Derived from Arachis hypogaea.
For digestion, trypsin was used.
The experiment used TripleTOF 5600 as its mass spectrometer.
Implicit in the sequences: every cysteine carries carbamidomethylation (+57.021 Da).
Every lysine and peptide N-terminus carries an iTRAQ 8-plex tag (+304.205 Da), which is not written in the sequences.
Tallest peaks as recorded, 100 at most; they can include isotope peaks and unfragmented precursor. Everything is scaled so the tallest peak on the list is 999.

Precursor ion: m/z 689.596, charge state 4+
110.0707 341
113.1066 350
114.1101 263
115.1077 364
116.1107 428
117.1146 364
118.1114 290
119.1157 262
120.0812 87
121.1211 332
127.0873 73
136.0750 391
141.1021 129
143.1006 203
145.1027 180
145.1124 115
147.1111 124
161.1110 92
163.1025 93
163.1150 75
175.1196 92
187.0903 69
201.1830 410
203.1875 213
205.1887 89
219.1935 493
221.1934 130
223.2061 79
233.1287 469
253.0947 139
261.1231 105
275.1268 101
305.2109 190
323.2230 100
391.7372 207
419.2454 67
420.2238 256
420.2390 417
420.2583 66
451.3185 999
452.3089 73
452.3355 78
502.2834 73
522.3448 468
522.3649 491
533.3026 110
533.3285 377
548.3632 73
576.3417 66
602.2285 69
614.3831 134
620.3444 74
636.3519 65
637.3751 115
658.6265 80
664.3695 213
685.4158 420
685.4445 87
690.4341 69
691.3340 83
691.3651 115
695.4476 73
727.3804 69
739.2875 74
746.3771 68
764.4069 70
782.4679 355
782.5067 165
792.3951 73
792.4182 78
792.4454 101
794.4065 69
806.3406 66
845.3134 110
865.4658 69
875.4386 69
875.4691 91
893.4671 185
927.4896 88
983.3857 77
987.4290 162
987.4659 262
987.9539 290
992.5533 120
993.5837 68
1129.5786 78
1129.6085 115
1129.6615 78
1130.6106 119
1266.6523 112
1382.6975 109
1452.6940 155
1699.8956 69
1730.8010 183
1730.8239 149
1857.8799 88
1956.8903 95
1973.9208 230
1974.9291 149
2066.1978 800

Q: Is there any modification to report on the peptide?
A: Yes - deamidation on N9.

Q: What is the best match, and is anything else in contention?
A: DIMQTVHHN[Deamidated]AYDQDPYAK (90%)

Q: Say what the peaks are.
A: 451.3185 -> y(1); 522.3649 -> y(2); 685.4158 -> y(3); 782.4679 -> y(4); 391.7372 -> y(4)²⁺; 420.2390 -> b(1); 533.3285 -> b(2); 664.3695 -> b(3); 792.4182 -> b(4); 893.4671 -> b(5); 992.5533 -> b(6); 1129.6085 -> b(7); 1266.6523 -> b(8); 691.3340 -> b(9)²⁺; 1452.6940 -> b(10); 1730.8010 -> b(12); 1973.9208 -> b(14); 987.4659 -> b(14)²⁺; 658.6265 -> b(14)³⁺; 875.4691 -> b(5)-H2O; 1956.8903 -> b(14)-NH3; 110.0707 -> H immonium; 136.0750 -> Y immonium; 305.2109 -> tag ion; 113.1066 -> reporter ion; 114.1101 -> reporter ion; 115.1077 -> reporter ion; 116.1107 -> reporter ion; 117.1146 -> reporter ion; 118.1114 -> reporter ion; 119.1157 -> reporter ion; 121.1211 -> reporter ion; 1130.6106 -> b(7)+i; 1974.9291 -> b(14)+i

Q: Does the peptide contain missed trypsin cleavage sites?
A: It has none.

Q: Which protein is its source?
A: Protein argonaute (Ahy_A05g022602, A0A445D151), residues 541 to 558; number of other genes with the same peptide: 1.

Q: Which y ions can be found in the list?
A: y1, y2, y3 and y4.

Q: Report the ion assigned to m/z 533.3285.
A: The peak at m/z 533.3285 comes from b(2), that is, the first 2 residues (DI), charge 1+.